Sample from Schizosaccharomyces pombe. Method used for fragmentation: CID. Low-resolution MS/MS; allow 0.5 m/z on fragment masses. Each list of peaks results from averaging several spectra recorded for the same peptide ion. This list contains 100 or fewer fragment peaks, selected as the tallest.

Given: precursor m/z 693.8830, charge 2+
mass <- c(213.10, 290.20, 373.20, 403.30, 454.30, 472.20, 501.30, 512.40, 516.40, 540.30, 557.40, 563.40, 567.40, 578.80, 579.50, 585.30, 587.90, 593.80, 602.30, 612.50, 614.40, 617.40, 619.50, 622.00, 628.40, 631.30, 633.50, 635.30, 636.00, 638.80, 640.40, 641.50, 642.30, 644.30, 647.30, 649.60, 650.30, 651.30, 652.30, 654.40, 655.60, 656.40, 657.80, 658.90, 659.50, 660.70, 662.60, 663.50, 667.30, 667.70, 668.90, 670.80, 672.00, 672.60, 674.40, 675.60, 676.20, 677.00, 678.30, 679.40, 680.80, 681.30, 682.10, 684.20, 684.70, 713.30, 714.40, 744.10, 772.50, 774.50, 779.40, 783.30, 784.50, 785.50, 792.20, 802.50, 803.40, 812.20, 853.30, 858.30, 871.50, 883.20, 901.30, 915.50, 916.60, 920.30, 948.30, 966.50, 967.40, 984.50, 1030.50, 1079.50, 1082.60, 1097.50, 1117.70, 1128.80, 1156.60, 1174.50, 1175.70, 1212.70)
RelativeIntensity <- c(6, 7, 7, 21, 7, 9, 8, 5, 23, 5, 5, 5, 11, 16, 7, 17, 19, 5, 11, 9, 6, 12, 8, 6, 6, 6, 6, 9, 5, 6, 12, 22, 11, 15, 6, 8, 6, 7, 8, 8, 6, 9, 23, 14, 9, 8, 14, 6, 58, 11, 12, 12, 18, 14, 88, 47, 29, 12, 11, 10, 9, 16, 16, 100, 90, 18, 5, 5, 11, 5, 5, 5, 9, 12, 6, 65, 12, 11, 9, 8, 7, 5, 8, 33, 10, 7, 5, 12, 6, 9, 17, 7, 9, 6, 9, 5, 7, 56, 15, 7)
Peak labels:
y2 +DR	290.20
y3 +L	403.30
y4 +I	516.40
y5 +T	617.40
y6 +G	674.40
y7 +Q	802.50
y8 +I	915.50
y9 +D	1030.50
y10 +S	1117.70
y11 +G	1174.50
y11 2+	587.90
y12 2+ +L	644.30
b2 +VL	213.10
b5 +GSD	472.20
b6 +I	585.30
b7 +Q	713.30
b9 +GT	871.50
b10 +I	984.50
b11 +L	1097.50
b12 +D	1212.70
y6-H2O	656.40
y7-H2O	784.50
y11-H2O	1156.60
b5-H2O	454.30
b6-H2O	567.40
b9-H2O	853.30
b10-H2O	966.50
b11-H2O	1079.50
precursor-H2O 2+	684.70
y6 M+1	675.60
b7 M+1	714.40
y7 M+1	803.40
y8 M+1	916.60
y11 M+1	1175.70
ID: VLGSDIQGTILDR [confident]
PTMs: none
Formula: C59H103N17O21
Matched intensity: 48%
Bond coverage: 12 of 12
From protein: Uncharacterized WD repeat-containing protein C12G12.01c (SPAC12G12.01c, Q09866)
Residues: 408-420